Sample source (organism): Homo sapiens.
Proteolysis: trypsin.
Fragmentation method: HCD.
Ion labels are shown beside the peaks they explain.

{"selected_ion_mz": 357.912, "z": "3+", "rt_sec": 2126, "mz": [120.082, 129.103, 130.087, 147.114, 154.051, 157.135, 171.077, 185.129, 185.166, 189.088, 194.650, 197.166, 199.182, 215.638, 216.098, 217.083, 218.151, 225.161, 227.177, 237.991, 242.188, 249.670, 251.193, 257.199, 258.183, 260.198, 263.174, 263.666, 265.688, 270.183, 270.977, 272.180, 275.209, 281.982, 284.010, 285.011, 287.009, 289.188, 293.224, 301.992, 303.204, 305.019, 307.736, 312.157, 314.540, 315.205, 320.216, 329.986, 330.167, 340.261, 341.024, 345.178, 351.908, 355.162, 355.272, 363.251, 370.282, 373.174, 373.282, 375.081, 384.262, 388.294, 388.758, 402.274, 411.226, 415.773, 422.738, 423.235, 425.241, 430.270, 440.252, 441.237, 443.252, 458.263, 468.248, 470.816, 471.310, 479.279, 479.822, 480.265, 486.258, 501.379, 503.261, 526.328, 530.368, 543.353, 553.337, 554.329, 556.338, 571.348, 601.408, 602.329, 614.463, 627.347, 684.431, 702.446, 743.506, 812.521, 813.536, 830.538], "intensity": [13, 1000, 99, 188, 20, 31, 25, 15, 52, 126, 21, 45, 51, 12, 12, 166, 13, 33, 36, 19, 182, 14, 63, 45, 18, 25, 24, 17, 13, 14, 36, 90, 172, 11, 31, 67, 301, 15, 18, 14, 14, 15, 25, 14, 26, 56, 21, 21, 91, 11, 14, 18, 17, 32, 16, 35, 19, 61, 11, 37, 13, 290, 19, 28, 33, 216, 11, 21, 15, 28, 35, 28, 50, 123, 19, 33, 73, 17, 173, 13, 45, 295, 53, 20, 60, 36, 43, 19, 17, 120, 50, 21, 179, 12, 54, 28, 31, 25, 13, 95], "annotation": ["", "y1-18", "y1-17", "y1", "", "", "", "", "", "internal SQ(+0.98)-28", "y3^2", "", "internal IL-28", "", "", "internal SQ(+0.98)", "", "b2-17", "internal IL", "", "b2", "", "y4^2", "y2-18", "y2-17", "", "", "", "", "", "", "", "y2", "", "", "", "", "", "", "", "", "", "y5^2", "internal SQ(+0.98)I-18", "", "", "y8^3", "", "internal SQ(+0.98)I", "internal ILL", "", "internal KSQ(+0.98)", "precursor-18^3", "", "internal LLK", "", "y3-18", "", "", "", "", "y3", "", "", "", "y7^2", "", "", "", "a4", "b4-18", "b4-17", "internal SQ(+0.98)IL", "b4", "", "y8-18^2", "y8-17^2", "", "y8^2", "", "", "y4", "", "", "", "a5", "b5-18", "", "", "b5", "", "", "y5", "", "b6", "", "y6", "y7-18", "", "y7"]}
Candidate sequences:
1) LKSQ(+0.98)ILLKK: 99%
Formula: C50H94N12O13
Calculated mass: 1070.7063 Da
Explained intensity: 71%
Bond coverage: 8 of 8
Organism: Homo sapiens
Observed mass: 1070.714 Da